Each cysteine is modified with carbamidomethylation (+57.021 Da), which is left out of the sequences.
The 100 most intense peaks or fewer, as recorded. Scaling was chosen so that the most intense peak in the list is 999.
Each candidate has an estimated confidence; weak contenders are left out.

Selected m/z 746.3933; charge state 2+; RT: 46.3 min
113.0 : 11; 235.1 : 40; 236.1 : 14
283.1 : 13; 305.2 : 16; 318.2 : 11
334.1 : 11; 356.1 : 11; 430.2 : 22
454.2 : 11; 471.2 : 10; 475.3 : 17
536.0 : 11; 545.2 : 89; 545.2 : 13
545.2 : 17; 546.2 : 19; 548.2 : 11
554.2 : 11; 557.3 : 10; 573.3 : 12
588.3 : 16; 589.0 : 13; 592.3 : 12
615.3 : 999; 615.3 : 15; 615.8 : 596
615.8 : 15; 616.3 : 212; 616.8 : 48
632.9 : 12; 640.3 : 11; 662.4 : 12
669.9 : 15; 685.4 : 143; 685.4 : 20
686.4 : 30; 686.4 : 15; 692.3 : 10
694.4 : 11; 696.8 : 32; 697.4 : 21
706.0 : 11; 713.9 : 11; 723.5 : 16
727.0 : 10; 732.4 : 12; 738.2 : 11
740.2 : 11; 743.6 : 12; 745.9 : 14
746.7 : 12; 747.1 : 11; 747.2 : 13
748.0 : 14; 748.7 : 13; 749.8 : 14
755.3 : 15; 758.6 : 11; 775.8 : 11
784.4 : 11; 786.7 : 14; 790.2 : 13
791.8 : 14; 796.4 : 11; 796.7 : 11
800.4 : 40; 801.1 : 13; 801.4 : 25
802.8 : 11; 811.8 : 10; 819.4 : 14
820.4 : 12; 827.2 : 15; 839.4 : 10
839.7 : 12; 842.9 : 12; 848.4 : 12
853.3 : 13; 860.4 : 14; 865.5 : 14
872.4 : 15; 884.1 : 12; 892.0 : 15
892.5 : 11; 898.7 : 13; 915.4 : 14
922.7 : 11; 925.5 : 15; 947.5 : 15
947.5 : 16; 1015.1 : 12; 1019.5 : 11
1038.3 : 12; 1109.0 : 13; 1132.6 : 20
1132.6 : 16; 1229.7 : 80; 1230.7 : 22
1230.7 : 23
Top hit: VYPGGAFDPLGLASK - 0.90
Chemical formula: C70H106N16O20 | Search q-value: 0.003 | Source protein: Chloroplast light-harvesting protein CP29 Lhcb4 (A4QPH7) | Location: 199-213 | Neutral mass: 1490.772 Da
Fragment ions: 615.3 = y13++; 685.4 = y7; 545.2 = b6; 1229.7 = y13; 800.4 = y8; 235.1 = a2; 696.8 = y14++; 1132.6 = y12

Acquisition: Species sampled: Euglena gracilis. Euglena gracilis cells were grown aerobically in nitrogen-free medium and then shifted to sealed, dark, non-shaken anaerobic incubation for 2 days, to study metabolic adaptation to anoxia. Global proteome, phosphoproteome and ubiquitome were profiled with three biological replicates per condition; these runs are the ubiquitinome (K-GG enriched) set. Conditions of this sample: strain: NIES-48; material: cells; treatment: anaerobic (sealed, dark, no shaking, 2 days); medium: nitrogen-free modified Cramer-Myers medium pH 3.5; extract: K-epsilon-GG ubiquitin remnant peptide enrichment; method: timsTOF HT, 60 min gradient, DDA. Proteolysis was carried out with trypsin. MS2 resolution: low (0.5 m/z tolerance).